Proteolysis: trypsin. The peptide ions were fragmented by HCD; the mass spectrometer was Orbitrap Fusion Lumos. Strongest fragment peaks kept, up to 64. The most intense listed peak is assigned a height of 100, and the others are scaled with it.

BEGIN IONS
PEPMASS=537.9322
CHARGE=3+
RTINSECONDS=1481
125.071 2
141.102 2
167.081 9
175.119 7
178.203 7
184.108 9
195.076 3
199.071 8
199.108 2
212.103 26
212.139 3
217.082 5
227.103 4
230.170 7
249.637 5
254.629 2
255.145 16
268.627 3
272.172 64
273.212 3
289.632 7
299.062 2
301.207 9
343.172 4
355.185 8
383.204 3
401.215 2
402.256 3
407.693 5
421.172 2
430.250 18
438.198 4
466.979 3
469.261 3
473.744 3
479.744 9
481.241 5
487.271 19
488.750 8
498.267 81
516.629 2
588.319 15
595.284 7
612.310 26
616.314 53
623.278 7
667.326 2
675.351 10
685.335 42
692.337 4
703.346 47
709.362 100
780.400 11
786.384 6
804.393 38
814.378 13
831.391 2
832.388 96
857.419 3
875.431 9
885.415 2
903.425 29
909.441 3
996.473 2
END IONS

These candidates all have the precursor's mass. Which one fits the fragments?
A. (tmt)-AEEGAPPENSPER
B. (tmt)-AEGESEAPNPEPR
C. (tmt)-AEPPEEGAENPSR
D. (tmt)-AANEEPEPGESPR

Option B: (tmt)-AEGESEAPNPEPR. The b and y ions that match come to 6 for A, 18 for B, 3 for C and 3 for D.

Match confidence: very strong, 99%
Identified fragments:
| m/z | ion |
|---|---|
| 175.119 | y1 |
| 184.108 | int(PN-CO) |
| 199.071 | int(ES-H2O) |
| 199.108 | int(PE-CO) |
| 212.103 | int(PN) |
| 217.082 | int(ES) |
| 227.103 | int(PE) |
| 230.170 | intact tag |
| 249.637 | y4 2+ |
| 255.145 | y2-NH3 |
| 272.172 | y2 |
| 273.212 | a1 |
| 301.207 | b1 |
| 355.185 | y6 2+ |
| 383.204 | y3-H2O |
| 401.215 | y3 |
| 402.256 | a2 |
| 430.250 | b2 |
| 438.198 | int(PNPE) |
| 469.261 | b3-H2O |
| 481.241 | y4-NH3 |
| 487.271 | b3 |
| 498.267 | y4 |
| 588.319 | a4 |
| 595.284 | y5-NH3 |
| 612.310 | y5 |
| 616.314 | b4 |
| 675.351 | a5 |
| 685.335 | b5-H2O |
| 692.337 | y6-NH3 |
| 703.346 | b5 |
| 709.362 | y6 |
| 780.400 | y7 |
| 804.393 | a6 |
| 814.378 | b6-H2O |
| 832.388 | b6 |
| 875.431 | a7 |
| 885.415 | b7-H2O |
| 903.425 | b7 |
| 909.441 | y8 |
| 996.473 | y9 |